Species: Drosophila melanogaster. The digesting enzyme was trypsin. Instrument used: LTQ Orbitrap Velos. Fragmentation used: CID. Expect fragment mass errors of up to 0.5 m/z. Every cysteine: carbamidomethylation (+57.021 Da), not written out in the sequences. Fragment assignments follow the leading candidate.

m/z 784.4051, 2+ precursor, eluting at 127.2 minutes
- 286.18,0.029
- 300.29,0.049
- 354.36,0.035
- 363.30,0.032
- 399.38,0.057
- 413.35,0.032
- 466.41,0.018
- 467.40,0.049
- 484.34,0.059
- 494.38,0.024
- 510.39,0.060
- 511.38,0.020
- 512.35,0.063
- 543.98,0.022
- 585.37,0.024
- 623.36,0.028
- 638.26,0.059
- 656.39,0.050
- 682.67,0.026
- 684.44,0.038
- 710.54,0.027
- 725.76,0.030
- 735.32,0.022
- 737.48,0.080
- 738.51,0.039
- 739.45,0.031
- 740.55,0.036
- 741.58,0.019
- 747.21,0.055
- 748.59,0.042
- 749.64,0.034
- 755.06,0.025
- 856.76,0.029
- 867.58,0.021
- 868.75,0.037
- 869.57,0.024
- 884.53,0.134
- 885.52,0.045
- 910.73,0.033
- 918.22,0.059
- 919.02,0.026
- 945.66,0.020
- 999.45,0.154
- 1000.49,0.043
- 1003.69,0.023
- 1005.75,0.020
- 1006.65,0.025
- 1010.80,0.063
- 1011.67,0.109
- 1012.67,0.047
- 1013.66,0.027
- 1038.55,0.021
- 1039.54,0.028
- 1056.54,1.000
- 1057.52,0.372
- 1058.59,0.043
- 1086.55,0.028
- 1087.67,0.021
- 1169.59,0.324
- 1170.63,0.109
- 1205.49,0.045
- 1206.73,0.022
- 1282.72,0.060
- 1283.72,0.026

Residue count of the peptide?
14 residues in total.

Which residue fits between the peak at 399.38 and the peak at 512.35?
The gap comes to 112.97. The residue that fits is leucine or isoleucine (L/I), residue mass 113.08.

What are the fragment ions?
{"286.18": "b3", "363.30": "y3", "399.38": "b4", "484.34": "a5", "494.38": "b5-H2O", "510.39": "y4", "511.38": "y4 13C", "512.35": "b5", "585.37": "y10^2", "623.36": "y5", "656.39": "a7", "684.44": "b7", "737.48": "y6", "738.51": "y6 13C", "884.53": "y7", "885.52": "y7 13C", "999.45": "y8", "1000.49": "y8 13C", "1038.55": "y9-H2O", "1039.54": "y9-NH3", "1056.54": "y9", "1057.52": "y9 13C", "1058.59": "b10", "1169.59": "y10", "1170.63": "y10 13C", "1282.72": "y11", "1283.72": "y11 13C"}

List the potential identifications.
* VGELLGDFNLFSEK [0.99]